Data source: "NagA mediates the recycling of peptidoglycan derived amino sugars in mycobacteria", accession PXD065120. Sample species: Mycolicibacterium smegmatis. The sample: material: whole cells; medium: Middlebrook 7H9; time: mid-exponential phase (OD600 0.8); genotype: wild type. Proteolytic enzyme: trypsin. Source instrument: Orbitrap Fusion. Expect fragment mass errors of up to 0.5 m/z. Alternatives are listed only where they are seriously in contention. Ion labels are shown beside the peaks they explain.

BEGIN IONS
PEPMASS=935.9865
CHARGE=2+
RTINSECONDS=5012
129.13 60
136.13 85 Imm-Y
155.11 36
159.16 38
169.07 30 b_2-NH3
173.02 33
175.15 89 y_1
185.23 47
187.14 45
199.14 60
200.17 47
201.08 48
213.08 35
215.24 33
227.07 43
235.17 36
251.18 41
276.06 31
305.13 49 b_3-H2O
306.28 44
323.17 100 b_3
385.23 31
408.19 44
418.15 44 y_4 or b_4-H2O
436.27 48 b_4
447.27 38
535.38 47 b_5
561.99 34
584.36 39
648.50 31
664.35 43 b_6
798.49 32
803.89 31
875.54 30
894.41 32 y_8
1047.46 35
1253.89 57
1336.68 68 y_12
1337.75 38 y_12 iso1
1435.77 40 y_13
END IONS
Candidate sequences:
* GQHLVEAELAEYLGVSR, probability 90%
Formula: C82H131N23O27
Calculated mass: 1869.9585 Da
Intensity explained: 40%